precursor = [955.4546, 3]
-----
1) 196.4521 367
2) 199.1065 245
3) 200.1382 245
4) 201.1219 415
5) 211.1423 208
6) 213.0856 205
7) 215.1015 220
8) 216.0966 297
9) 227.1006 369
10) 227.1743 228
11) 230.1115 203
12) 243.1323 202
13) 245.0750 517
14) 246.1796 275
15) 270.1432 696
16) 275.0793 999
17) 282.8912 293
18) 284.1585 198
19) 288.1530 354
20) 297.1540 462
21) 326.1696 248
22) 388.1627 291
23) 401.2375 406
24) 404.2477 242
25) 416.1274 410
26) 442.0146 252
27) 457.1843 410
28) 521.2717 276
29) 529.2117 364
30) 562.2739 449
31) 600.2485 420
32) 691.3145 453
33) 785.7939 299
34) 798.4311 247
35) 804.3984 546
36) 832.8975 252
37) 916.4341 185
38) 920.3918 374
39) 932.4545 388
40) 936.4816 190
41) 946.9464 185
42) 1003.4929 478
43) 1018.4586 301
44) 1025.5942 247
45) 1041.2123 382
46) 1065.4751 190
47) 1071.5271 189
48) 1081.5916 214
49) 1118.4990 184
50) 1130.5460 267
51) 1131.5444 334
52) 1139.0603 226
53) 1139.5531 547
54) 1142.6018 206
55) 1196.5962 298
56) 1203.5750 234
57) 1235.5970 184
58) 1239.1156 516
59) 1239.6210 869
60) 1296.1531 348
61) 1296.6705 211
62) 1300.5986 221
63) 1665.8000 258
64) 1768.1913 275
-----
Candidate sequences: {"SSILLDVKPWDDETDM(ox)AQLEQC(cam)VR": "90%"}
Modifications: oxidation on M16 and carbamidomethylation on C22 | Error: +1.8 ppm | Intensity explained: 19% | Cleavages seen: 8 of 23
Interpreted peaks: y4 562.27, y5 691.31, y6 804.40, y7 932.45, y8 1003.49, y18^2+ 1118.50, b3 288.15, b4 401.24, b3-H2O 270.14

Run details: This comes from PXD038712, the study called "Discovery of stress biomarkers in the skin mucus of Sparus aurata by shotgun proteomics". Source organism: Sparus aurata. Conditions of this sample: material: skin mucus; treatment: repeated net-handling. Digestion protease: trypsin. The measurements were made on Q Exactive.